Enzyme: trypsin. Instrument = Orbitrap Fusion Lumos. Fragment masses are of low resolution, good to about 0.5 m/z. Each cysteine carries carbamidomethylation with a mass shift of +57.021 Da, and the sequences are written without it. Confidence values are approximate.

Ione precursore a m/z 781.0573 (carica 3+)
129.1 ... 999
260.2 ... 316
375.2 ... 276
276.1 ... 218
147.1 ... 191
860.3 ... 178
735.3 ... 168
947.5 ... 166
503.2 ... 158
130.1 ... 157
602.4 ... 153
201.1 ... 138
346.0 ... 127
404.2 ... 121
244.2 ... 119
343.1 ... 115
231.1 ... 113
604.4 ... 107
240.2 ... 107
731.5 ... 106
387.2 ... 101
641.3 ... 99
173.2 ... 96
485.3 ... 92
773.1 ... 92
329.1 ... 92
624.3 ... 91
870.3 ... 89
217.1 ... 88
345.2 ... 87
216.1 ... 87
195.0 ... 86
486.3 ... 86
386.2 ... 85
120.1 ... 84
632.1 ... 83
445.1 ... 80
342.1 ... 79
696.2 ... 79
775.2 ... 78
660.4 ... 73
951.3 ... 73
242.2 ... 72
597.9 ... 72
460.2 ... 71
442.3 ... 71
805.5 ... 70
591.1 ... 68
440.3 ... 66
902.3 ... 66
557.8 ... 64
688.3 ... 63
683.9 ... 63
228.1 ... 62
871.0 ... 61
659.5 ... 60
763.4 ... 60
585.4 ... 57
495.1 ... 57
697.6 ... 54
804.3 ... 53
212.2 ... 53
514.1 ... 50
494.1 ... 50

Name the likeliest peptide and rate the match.
KFQSLMSEKDSLSEEVQDLK (confidence 99%)

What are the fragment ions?
120.1 immonium F | 129.1 y1-H2O+ | 147.1 y1+ | 242.2 y2-H2O+ | 260.2 y2+ | 276.1 b2+ | 375.2 y3+ | 386.2 b3-H2O+ | 387.2 b3-NH3+ | 404.2 b3+ | 485.3 y4-H2O+ | 503.2 y4+ | 597.9 b10++ | 602.4 y5+ | 604.4 b5+ | 641.3 b11++ | 731.5 y6+ | 735.3 b6+ | 870.3 b15++ | 947.5 y8+ | 951.3 b8+

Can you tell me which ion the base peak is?
m/z 129.1 is assigned as y1-H2O+, that is, the last residue (K), charge 1+ after loss of water.